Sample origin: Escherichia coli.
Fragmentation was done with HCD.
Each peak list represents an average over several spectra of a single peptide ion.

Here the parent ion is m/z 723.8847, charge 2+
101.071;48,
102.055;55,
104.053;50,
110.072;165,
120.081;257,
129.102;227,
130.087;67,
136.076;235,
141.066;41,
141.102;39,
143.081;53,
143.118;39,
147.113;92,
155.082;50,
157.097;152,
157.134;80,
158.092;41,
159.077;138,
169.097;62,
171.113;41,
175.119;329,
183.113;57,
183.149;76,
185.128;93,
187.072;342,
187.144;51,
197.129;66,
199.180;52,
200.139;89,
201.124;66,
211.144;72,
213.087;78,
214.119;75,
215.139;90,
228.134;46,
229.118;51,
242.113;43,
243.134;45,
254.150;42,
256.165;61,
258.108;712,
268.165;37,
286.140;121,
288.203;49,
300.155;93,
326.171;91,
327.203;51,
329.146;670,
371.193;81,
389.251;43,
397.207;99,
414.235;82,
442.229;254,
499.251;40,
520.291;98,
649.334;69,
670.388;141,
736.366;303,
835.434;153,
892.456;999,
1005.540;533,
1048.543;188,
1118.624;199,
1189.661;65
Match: DAAALLGVSEMTIR (confident, 99%)
Calculated mass: 1445.7548 Da
From protein: Deoxyribose operon repressor (deoR, P0ACK5)
Protein's organism: Escherichia coli
Stretches of unproven order: D1-A2
Peak assignments: 892.456 [y8], 258.108 [b3], 329.146 [b4], 1005.540 [y9], 187.072 [b2], 175.119 [y1], 736.366 [y6], 442.229 [b5], 129.102 [int(GV-CO)], 1118.624 [y10], 835.434 [y7], 157.097 [int(GV)], 159.077 [a2], 520.291 [y4], 185.128 [int(AL)], 215.139 [int(TI)], 414.235 [a5], 157.134 [int(AL-CO)], 214.119 [int(AAA)], 649.334 [y5], 197.129 [int(TI-H2O)], 1189.661 [y11], 256.165 [int(AAL)], 102.055 [immonium E], 143.081 [int(AA)], 187.144 [int(TI-CO)], 327.203 [int(AAAL)], 104.053 [immonium M], 288.203 [y2], 389.251 [y3], 158.092 [y1-NH3], 171.113 [int(LG)], 143.118 [int(LG-CO)]